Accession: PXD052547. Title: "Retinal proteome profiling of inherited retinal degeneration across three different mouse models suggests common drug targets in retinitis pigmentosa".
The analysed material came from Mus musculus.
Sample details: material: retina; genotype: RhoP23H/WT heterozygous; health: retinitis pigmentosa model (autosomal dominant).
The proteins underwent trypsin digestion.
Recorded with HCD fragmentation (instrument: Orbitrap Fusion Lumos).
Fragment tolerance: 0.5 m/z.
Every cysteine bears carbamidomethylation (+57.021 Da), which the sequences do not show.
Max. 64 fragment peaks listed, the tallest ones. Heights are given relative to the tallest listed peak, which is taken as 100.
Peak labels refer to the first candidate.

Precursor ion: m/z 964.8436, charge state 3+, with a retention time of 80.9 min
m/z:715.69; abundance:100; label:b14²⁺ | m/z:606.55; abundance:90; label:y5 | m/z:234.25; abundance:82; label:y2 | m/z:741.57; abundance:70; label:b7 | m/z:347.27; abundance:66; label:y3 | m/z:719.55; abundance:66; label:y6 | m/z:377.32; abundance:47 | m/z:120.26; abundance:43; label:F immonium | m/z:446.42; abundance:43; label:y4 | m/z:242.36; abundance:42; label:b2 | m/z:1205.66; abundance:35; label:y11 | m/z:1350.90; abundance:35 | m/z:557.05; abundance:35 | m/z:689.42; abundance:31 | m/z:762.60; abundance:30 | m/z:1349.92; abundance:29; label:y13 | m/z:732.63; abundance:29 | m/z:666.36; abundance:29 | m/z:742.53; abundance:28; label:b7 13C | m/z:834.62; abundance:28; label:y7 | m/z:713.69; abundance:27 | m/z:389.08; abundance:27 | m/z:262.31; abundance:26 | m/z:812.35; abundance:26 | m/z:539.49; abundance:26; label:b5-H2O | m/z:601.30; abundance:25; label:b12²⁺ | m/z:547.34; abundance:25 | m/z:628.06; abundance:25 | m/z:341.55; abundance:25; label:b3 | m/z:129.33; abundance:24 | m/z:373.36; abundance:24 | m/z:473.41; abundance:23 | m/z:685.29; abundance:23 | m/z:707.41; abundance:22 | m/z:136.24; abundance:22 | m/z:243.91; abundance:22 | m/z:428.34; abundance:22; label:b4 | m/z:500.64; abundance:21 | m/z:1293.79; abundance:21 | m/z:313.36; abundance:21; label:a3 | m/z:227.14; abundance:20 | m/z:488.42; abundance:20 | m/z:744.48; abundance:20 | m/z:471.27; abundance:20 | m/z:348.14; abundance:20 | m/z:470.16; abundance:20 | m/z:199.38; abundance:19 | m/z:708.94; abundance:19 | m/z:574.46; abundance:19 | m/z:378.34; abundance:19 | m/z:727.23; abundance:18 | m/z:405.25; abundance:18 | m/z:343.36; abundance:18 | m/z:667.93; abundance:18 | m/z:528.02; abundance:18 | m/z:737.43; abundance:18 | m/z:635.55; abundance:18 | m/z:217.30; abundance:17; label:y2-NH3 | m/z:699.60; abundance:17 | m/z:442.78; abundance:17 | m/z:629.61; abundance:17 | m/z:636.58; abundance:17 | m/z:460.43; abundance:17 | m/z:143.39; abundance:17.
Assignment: KLVSEAIAAGIFNDLGSGSNIDLCVISK as its M+1 isotope
Assignment confidence: 0.45
Other possibilities: KLVSEAIAAGIFN(deam)DLGSGSNIDLCVISK - 0.10; KLVSEAIAAGIFNDLGSGSN(deam)IDLCVISK - 0.05; other - 0.40
Precursor neutral mass: 2891.509 Da (M+1 peak)